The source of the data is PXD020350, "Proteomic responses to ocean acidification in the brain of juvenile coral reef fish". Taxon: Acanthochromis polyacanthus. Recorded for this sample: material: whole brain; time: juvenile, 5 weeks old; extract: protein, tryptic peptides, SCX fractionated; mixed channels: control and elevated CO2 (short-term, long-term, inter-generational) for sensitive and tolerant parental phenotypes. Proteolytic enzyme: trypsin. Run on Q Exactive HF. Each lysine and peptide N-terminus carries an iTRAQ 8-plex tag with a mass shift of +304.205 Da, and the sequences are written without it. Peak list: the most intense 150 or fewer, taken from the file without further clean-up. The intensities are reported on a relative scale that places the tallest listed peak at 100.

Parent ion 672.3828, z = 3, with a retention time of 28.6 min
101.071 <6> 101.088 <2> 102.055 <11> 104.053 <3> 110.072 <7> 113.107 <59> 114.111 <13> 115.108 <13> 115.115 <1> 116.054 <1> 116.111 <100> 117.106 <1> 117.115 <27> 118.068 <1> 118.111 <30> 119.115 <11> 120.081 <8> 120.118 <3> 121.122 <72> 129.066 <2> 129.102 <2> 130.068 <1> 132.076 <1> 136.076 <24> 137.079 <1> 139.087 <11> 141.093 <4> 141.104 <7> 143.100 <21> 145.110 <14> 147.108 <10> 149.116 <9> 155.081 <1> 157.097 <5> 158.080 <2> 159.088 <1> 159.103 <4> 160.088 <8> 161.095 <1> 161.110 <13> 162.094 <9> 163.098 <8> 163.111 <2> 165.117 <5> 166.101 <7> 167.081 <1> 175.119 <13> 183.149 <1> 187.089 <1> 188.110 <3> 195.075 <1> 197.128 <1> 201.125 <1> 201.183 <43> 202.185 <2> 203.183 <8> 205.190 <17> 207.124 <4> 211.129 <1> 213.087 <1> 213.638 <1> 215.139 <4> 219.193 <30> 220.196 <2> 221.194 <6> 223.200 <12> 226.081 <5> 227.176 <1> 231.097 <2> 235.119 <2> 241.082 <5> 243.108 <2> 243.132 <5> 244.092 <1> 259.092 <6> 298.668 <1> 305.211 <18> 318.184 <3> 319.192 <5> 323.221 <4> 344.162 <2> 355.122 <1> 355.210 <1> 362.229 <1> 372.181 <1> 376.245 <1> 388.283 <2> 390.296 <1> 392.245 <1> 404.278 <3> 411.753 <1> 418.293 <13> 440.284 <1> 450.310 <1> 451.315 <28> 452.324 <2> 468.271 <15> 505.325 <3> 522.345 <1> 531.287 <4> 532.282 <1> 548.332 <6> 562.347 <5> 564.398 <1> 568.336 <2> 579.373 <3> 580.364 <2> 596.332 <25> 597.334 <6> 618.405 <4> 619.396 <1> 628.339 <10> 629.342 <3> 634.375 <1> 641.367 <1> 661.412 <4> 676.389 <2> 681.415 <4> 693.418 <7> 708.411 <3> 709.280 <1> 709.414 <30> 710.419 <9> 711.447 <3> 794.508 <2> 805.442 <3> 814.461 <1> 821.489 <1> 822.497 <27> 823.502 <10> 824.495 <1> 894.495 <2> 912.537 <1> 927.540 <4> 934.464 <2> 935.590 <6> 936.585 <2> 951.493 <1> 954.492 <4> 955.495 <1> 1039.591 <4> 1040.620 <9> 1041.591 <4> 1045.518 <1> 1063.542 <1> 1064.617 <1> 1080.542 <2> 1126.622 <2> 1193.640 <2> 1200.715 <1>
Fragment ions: 451.315 (y1); 579.373 (y2); 693.418 (y3); 951.493 (y5); 1080.542 (y6); 1193.640 (y7); 468.271 (b1); 596.332 (b2); 709.414 (b3); 822.497 (b4); 935.590 (b5); 1064.617 (b6); 562.347 (y2-NH3); 676.389 (y3-NH3); 805.442 (y4-NH3); 934.464 (y5-NH3); 440.284 (a1); 568.336 (a2); 681.415 (a3); 794.508 (a4); 101.071 (imm. Q); 102.055 (imm. E); 136.076 (imm. Y); 305.211 (intact tag); 113.107 (reporter); 114.111 (reporter); 115.108 (reporter); 115.115 (reporter); 116.111 (reporter); 117.106 (reporter); 117.115 (reporter); 118.111 (reporter); 119.115 (reporter); 120.118 (reporter); 121.122 (reporter); 137.079 (imm. Y isotope); 597.334 (b2 isotope); 710.419 (b3 isotope); 823.502 (b4 isotope); 936.585 (b5 isotope)
Best candidate: YQLLIEEENQK (confidence 99%)
PTMs: only the fixed ones | Error: +3.4 ppm | Share of listed intensity explained: 55% | Bond coverage: 9 of 10 | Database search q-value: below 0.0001 | Observed mass: 2014.127 Da | Order not shown by the fragments: none